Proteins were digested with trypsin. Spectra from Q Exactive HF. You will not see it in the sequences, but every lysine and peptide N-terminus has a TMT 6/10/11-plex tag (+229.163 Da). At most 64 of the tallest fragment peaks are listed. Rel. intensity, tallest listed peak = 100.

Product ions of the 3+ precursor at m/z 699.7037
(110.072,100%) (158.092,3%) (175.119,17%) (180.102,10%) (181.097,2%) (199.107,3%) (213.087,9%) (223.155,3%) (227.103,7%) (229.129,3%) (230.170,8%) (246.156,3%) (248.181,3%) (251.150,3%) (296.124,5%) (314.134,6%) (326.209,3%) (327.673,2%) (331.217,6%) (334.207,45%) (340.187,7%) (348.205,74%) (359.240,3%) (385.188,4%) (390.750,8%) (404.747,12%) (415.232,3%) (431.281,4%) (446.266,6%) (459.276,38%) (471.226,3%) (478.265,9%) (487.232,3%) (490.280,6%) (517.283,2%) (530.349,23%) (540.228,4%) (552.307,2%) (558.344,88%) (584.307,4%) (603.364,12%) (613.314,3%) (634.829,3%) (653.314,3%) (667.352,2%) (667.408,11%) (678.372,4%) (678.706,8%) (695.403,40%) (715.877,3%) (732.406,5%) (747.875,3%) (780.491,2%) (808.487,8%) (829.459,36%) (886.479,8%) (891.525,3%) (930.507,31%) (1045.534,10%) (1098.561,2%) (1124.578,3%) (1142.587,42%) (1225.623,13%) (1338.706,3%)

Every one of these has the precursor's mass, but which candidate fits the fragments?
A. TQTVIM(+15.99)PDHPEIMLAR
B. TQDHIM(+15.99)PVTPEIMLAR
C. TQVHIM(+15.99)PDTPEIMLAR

Best fit: C

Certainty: firm, 99%
Identified fragments: imm. H = 110.072; y1-NH3 = 158.092; y1 = 175.119; internal TP-H2O = 181.097; internal TP = 199.107; internal PD = 213.087; internal HI-CO = 223.155; internal PE = 227.103; y2-NH3 = 229.129; tag ion = 230.170; y2 = 246.156; internal HI = 251.150; internal PDT-H2O = 296.124; internal PDT = 314.134; b1 = 331.217; internal PEI = 340.187; b4++ = 348.205; y3 = 359.240; b5++ = 404.747; y7++ = 415.232; a2 = 431.281; b2 = 459.276; internal PEIM = 471.226; b6++ = 478.265; y4 = 490.280; a3 = 530.349; internal PDTPE = 540.228; b3 = 558.344; b8++ = 584.307; y5 = 603.364; b9++ = 634.829; internal PDTPEI = 653.314; a4 = 667.408; b4-NH3 = 678.372; b4 = 695.403; y6 = 732.406; b11++ = 747.875; a5 = 780.491; b5 = 808.487; y7 = 829.459; b6-CH4SO = 891.525; y8 = 930.507; y9 = 1045.534; y10-H2O = 1124.578; y10 = 1142.587; y11-CH4SO = 1225.623; y12-CH4SO = 1338.706